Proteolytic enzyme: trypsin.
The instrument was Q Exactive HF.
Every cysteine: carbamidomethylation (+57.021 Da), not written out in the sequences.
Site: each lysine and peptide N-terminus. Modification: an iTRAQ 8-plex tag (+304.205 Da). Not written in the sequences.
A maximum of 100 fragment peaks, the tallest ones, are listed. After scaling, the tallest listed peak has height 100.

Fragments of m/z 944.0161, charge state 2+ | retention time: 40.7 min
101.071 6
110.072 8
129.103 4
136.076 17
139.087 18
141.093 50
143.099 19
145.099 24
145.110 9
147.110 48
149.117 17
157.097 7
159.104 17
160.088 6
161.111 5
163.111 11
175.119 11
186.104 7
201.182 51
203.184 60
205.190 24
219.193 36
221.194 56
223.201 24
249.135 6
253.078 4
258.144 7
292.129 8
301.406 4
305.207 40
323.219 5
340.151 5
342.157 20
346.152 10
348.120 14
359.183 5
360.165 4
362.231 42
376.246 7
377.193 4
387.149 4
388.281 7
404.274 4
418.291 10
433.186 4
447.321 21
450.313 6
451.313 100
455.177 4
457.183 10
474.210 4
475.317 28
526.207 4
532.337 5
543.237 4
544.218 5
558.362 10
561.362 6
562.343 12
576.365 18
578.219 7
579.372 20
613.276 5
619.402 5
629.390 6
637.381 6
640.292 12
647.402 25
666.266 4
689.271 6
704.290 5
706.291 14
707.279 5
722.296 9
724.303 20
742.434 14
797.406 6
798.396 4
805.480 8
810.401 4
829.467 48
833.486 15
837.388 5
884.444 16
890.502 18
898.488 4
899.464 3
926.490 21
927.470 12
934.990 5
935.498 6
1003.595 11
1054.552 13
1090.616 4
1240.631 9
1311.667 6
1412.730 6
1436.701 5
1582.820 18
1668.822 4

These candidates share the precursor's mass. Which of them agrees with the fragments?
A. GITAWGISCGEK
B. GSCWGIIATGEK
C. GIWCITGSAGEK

A (GITAWGISCGEK).

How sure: 99%
Fragment assignments: y1 +K 451.313, y3 +GE 637.381, y4 +C 797.406, y5 +S 884.444, y7 +GI 1054.552, y8 +W 1240.631, y9 +A 1311.667, y10 +T 1412.730, b1 +G 362.231, b2 +I 475.317, b3 +T 576.365, b4 +A 647.402, b5 +W 833.486, b6 +G 890.502, b7 +I 1003.595, b8 +S 1090.616, b11 +CGE 1436.701, y2-H2O 562.343, b3-H2O 558.362, b4-H2O 629.390, a2 447.321, parent-NH3^2 935.498, internal-GIS 258.144